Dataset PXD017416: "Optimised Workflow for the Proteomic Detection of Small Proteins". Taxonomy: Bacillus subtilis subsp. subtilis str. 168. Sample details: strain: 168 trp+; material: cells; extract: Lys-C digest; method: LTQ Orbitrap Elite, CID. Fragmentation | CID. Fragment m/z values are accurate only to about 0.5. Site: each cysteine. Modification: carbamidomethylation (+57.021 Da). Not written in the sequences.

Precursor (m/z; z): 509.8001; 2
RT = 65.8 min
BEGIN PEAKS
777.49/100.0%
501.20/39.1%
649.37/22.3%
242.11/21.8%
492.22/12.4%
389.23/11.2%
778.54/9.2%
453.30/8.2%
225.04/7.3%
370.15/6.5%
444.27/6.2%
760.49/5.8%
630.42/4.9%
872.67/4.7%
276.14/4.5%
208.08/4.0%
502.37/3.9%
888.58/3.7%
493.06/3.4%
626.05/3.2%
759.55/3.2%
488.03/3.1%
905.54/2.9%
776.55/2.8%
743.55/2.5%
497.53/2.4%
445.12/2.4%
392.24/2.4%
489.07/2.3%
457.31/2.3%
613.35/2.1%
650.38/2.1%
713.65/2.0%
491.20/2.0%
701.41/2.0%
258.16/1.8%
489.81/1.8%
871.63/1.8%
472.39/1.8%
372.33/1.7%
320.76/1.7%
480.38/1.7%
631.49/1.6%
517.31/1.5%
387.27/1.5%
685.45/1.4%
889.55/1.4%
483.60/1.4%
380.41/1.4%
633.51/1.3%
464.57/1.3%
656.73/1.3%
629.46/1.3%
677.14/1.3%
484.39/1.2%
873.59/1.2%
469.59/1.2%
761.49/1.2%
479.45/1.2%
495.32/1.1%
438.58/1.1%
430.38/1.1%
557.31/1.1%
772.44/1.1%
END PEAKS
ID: LQQFILEK
Confidence: 0.99
Modified residues: none
Error: -0.2 ppm
Bond coverage: 5 of 7
Source protein: Oligopeptidase PepF (pepF, O31605)
Species: Bacillus subtilis
Measured neutral mass: 1017.586 Da
Assigned peaks: 777.49 (y6), 501.20 (p-H2O^2), 649.37 (y5), 242.11 (b2), 389.23 (y3), 778.54 (y6 M+1), 453.30 (y7^2), 225.04 (b2-NH3), 370.15 (b3), 760.49 (y6-NH3), 630.42 (b5), 276.14 (y2), 888.58 (y7-NH3), 759.55 (y6-H2O), 905.54 (y7), 743.55 (b6), 613.35 (b5-NH3), 650.38 (y5 M+1), 889.55 (y7-NH3 M+1), 761.49 (y6-NH3 M+1)